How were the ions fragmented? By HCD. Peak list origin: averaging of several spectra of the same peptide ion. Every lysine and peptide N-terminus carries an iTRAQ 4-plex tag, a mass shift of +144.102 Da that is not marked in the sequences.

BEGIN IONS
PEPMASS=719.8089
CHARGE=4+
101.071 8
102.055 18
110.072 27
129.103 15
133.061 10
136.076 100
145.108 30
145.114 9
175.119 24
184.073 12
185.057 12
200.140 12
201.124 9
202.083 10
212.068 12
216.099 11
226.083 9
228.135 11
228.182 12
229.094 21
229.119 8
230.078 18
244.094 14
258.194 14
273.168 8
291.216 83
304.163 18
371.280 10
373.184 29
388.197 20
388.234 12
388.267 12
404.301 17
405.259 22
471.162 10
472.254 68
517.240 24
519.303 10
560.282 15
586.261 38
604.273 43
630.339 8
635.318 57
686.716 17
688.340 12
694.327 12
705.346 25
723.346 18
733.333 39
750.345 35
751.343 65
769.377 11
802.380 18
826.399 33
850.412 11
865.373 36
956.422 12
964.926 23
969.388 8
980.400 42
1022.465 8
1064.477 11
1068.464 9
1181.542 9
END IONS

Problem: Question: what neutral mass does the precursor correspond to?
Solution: The value is 2875.206 Da, the product of (m/z − 1.00728) and 4.

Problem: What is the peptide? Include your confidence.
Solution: QDESFVGDKDQNFDDDYVS[Phospho]ER
Assignment confidence: 99%

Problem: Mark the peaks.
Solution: y1 (175.119) | y2 (304.163) | y3 (471.162) | b1 (273.168) | b2 (388.197) | b3 (517.240) | b4 (604.273) | b5 (751.343) | b6 (850.412) | b8 (1022.465) | b10²⁺ (705.346) | b11²⁺ (769.377) | b12²⁺ (826.399) | y3-H3PO4 (373.184) | y4-H3PO4 (472.254) | y5-H3PO4 (635.318) | y6-H3PO4 (750.345) | y7-H3PO4 (865.373) | y8-H3PO4 (980.400) | y15-H3PO4²⁺ (964.926) | b4-H2O (586.261) | b5-H2O (733.333) | a5 (723.346) | DQ-CO internal (216.099) | DQ internal (244.094) | DK internal (388.234) | GDKD internal (560.282) | KDQN internal (630.339) | Imm-Q (101.071) | Imm-E (102.055) | Imm-Y (136.076) | cleaved tag (145.108)